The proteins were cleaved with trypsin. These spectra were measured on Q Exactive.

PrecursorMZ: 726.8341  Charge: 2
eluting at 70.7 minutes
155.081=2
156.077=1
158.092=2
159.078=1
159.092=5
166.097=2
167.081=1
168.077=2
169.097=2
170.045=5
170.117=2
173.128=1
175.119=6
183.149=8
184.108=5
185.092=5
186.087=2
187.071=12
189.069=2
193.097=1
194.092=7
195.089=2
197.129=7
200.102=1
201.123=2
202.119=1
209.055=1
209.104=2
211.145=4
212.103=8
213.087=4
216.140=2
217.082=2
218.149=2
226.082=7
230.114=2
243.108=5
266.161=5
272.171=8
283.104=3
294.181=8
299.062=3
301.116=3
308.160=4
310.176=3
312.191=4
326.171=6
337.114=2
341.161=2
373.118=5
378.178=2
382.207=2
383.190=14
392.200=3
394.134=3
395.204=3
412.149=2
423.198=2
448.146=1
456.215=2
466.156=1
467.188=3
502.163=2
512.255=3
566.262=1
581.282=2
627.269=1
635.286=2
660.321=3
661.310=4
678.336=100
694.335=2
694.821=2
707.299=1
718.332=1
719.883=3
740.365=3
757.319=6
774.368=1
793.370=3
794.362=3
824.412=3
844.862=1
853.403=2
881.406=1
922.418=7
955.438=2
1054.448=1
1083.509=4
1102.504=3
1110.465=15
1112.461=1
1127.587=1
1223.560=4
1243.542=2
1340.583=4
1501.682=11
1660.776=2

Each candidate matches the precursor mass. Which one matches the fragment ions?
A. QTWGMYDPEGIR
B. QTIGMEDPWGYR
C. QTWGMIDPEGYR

Select B (QTIGMEDPWGYR).

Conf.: 0.99
Assigned peaks: [(158.092, "y1-NH3+"), (159.092, "immonium W"), (175.119, "y1+"), (189.069, "internal GM"), (202.119, "a2+"), (212.103, "b2-H2O+"), (213.087, "b2-NH3+"), (230.114, "b2+"), (326.171, "b3-NH3+"), (341.161, "internal PWG"), (378.178, "y3-NH3+"), (382.207, "b4-H2O+"), (383.190, "b4-NH3+"), (395.204, "y3+"), (581.282, "y4+"), (661.310, "y5-NH3+"), (678.336, "y5+"), (757.319, "b7-H2O+"), (793.370, "y6+"), (922.418, "y7+"), (1110.465, "y9+"), (1223.560, "y10+")]